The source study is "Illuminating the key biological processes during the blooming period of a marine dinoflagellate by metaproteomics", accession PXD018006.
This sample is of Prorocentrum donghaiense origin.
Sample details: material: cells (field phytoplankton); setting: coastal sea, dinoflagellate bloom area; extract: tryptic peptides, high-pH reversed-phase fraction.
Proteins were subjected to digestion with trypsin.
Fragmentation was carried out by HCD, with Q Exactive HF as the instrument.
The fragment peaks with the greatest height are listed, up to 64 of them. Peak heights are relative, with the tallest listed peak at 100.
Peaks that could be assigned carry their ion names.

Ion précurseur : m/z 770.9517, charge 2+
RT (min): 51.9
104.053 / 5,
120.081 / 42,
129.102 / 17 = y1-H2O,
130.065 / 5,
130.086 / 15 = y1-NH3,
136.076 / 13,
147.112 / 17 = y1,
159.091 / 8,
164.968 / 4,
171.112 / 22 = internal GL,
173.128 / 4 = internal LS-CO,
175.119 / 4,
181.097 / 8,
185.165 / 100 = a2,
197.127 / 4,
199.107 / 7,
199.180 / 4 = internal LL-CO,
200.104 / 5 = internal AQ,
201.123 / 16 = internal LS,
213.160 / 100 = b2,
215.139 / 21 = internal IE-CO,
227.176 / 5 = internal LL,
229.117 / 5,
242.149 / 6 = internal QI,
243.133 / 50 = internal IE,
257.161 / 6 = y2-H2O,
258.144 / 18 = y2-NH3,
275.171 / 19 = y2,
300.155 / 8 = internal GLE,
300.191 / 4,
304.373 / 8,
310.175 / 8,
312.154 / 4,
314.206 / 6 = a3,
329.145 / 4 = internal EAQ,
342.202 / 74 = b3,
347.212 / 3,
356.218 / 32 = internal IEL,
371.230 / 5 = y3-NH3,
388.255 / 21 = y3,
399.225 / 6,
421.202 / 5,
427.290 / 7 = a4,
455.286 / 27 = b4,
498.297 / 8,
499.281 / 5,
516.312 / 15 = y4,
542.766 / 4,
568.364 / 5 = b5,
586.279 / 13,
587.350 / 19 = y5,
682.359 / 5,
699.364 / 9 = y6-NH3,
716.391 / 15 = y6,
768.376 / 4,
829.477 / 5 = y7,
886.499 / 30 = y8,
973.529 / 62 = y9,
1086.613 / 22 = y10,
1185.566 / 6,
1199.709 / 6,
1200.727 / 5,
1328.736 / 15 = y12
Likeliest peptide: VIELLSGLEAQIQK
How sure: confident
Modifications: none
Elemental formula: C69H121N17O22
Matched intensity: 80%
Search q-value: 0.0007
Measured neutral mass: 1539.889 Da
Order not fixed by the main ion series: V1-I2